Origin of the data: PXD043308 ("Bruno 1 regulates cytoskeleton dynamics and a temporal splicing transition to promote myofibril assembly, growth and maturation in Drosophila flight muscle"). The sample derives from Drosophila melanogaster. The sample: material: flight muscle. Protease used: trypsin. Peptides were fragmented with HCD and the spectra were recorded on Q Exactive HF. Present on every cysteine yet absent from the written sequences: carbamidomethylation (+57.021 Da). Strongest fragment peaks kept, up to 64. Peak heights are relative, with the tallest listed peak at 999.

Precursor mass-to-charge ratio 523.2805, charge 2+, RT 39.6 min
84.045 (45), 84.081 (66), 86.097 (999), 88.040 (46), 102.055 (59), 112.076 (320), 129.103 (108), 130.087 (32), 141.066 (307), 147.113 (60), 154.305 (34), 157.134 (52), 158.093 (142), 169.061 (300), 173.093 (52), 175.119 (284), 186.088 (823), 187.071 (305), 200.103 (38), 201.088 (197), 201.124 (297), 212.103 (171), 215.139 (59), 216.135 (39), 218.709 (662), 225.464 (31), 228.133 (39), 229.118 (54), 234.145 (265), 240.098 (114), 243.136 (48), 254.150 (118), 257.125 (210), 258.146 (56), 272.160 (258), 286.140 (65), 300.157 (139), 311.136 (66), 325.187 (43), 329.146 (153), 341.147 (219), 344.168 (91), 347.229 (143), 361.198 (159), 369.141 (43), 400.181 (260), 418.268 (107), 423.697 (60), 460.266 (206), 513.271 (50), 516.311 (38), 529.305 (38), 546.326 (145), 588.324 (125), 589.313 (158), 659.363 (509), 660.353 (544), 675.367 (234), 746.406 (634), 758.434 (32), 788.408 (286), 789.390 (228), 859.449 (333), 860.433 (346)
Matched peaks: 84.045 [Imm-E-H2O], 84.081 [Imm-K-NH3], 86.097 [Imm-L/I], 88.040 [Imm-D], 102.055 [Imm-E], 129.103 [y1-H2O], 130.087 [y1-NH3], 147.113 [y1], 169.061 [b2-H2O], 187.071 [b2], 216.135 [y2-H2O], 234.145 [y2], 272.160 [a3], 300.157 [b3], 311.136 [internal AEQ-H2O], 329.146 [internal AEQ], 347.229 [y3], 400.181 [internal AEQA], 418.268 [y4], 546.326 [y5], 675.367 [y6], 746.406 [y7]
Sequence: ADLAEQAISK - 99%
Calculated monoisotopic mass: 1044.5451 Da; Precursor error: +1.2 ppm; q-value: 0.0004; Measured neutral mass: 1044.546 Da; Order taken from the database: A1-D2
Probably co-isolated: ANAEAQVWR, 2+, precursor 522.76. Ions: 175.119 [y1], 186.088 [b2], 257.125 [b3], 361.198 [y2], 460.266 [y3], 588.324 [y4], 659.363 [y5], 788.408 [y6]